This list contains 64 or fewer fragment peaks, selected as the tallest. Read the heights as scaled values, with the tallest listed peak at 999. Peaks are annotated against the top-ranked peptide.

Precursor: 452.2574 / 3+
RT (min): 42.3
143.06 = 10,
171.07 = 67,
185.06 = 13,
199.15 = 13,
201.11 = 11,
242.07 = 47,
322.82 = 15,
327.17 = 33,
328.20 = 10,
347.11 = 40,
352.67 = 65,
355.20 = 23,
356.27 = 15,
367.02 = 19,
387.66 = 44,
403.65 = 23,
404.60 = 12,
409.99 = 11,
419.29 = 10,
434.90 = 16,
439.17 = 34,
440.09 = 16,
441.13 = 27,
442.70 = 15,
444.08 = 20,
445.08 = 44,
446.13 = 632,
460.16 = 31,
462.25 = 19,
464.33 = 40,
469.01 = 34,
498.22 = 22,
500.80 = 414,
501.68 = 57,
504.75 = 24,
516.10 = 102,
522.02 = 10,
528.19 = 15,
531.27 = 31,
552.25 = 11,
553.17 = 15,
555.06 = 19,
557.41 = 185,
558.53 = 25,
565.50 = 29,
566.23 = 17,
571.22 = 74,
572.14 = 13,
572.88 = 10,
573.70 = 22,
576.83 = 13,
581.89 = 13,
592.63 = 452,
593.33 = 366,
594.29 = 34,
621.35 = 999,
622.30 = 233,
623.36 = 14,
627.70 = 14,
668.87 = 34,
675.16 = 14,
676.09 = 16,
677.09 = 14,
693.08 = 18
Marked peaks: 171.07 b2+, 242.07 b3+, 347.11 y3+, 355.20 b4+, 387.66 y7++, 445.08 y4-NH3+, 446.13 precursor-H2O+++, 500.80 y9++, 504.75 b10++, 557.41 y10++, 592.63 y11++, 621.35 y12++
Best match: LGALPEALKDAEK
Chance of being right: 99%
Competing matches: none in contention
Mods: none
Molecular formula: C60H103N15O20
Matched intensity: 63%

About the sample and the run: Proteins were cut into peptides with trypsin. Ions fragmented via CID. Fragment tolerance: 0.5 m/z.